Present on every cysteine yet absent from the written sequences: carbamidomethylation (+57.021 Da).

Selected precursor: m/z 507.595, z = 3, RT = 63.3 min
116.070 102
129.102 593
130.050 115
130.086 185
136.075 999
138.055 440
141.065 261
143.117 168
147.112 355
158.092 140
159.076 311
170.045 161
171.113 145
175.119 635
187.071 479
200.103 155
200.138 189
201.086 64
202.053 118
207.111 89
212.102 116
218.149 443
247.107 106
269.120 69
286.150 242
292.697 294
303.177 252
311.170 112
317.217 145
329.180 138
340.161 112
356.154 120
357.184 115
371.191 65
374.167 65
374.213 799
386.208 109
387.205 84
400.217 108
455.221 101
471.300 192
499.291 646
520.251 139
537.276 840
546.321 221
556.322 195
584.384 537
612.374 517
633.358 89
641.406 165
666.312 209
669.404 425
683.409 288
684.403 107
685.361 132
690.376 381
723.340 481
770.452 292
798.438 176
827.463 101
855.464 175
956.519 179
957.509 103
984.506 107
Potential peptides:
1) LTR[Methyl]GGLGEGEYAQR, probability 85%
2) anything else, probability 15%
Mods: methylation on R3; Formula: C64H105N21O22; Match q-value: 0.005; Protein's organism: Mus musculus; Observed mass: 1519.763 Da
Peak labels:
y1 175.12
y2 303.18
y3 374.21
y4 537.28
y5 666.31
y6 723.34
b5 499.29
b6 612.37
b7 669.40
b8 798.44
b9 855.46
b10 984.51
y1-NH3 158.09
y2-NH3 286.15
y3-NH3 357.18
y4-NH3 520.25
a5 471.30
a6 584.38
a7 641.41
a8 770.45
int. GL-CO 143.12
int. GE-CO 159.08
int. GL 171.11
int. GE 187.07
int. AQ 200.10
immonium Y 136.08

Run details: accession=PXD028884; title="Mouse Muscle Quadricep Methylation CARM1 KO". Material from Mus musculus was analysed. Sample conditions: material: quadriceps muscle; genotype: CARM1 muscle knockout; extract: monomethyl arginine immunoaffinity enrichment. Digestion enzyme: trypsin. The instrument in this experiment was Q Exactive HF; ions were fragmented by HCD.